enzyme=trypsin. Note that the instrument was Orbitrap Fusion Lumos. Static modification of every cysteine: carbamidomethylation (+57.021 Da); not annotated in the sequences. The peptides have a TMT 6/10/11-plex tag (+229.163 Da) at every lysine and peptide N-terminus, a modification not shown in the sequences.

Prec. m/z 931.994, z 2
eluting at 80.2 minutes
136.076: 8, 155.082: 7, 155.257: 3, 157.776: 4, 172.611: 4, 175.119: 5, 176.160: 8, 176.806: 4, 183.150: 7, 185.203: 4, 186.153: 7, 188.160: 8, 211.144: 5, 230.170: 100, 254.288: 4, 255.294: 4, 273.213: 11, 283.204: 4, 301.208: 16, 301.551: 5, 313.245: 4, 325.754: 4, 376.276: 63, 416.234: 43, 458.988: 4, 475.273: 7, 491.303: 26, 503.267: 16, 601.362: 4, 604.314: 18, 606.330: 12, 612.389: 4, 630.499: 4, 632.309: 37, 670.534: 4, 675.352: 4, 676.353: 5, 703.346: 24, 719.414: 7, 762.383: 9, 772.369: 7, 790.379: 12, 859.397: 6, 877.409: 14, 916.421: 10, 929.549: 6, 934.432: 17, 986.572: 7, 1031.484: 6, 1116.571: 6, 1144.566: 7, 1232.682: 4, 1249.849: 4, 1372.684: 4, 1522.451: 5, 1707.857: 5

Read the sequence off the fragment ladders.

From precursor m/z 931.994 and charge 2+, the neutral mass comes to 1861.973 Da.

Series: y; read from: C-terminus; start: water plus a proton (19.018):
y1 376.276: +357.258 = K(+229.16)
y2 491.303: +115.027 = D
y3 606.330: +115.027 = D
y4 719.414: +113.084 = L/I
y6 929.549: +210.135 = perhaps L/I + P (order unknown)
y7 986.572: +57.023 = G
Difference between MH+ and the last y ion: 876.41 = a stretch that the mass alone does not identify

b ladder, starting at 1.007 for a proton, read from the N-terminus:
b1 301.208: +300.201 = A with the terminal +229.16
b2 416.234: +115.026 = D
b3 503.267: +87.033 = S
b4 632.309: +129.042 = E
b5 703.346: +71.037 = A
b6 790.379: +87.033 = S
b7 877.409: +87.030 = S
b8 934.432: +57.023 = G
b9 1031.484: +97.052 = P
b10 1144.566: +113.082 = L/I
b12 1372.684: +228.118 = perhaps D + L/I, or E + V (order unknown)
The last b ion falls 472.29 short of MH+ minus water, which corresponds to perhaps D + K(+229.16) (order unknown)

The match is ADSEASSGPLLDDK (calculated mass 1861.967 Da). The steps do not tell L from I, so the letters chosen there are not shown by the ladders.

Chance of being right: 0.99
Peaks accounted for: 155.082 -> internal-GP, 183.150 -> internal-PL-CO, 211.144 -> internal-PL, 230.170 -> whole tag, 273.213 -> a(1), 301.208 -> b(1), 376.276 -> y(1), 416.234 -> b(2), 475.273 -> a(3), 491.303 -> y(2), 503.267 -> b(3), 604.314 -> a(4), 606.330 -> y(3), 632.309 -> b(4), 675.352 -> a(5), 703.346 -> b(5), 719.414 -> y(4), 762.383 -> a(6), 772.369 -> b(6)-H2O, 790.379 -> b(6), 859.397 -> b(7)-H2O, 877.409 -> b(7), 916.421 -> b(8)-H2O, 929.549 -> y(6), 934.432 -> b(8), 986.572 -> y(7), 1031.484 -> b(9), 1116.571 -> a(10), 1144.566 -> b(10), 1372.684 -> b(12)